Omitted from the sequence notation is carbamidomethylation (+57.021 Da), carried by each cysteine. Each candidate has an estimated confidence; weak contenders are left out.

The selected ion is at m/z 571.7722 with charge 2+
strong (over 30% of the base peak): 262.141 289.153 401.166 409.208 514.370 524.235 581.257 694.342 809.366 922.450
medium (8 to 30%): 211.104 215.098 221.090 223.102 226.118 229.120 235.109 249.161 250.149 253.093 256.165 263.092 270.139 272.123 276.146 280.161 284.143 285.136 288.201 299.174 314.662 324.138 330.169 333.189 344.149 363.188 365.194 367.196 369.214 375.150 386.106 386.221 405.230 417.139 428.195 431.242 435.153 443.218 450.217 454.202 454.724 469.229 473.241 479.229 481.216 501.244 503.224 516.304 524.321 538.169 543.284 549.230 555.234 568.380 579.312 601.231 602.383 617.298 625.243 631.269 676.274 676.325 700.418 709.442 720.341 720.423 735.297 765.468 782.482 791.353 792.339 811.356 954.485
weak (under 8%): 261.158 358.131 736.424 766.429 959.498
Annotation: 262.141 (y2 +DK) | 409.208 (y3 +F) | 524.235 (y4 +D) | 581.257 (y5 +G) | 694.342 (y6 +L) | 809.366 (y7 +D) | 922.450 (y8 +L) | 221.090 (b2 +GY) | 676.325 (y6-18) | 791.353 (y7-18) | 792.339 (y7-17) | 401.166 (DLGD internal) | 435.153 (GDFD internal)
Putative IDs:
#1 GYLDLGDFDK: high, 99%
Modifications: none | Chemical formula: C52H75N11O18 | Calculated monoisotopic mass: 1141.5292 Da | Mass error: +0.6 ppm | Explained intensity: 36% | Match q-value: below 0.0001 | Stretches of unproven order: G1-Y2, D9-K10

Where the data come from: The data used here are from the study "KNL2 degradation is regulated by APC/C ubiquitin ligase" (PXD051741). Sample organism: Arabidopsis thaliana. The sample: extract: IgG bead affinity purification, in-gel tryptic digest. Proteolysis was carried out with trypsin. The measurements were made on maXis.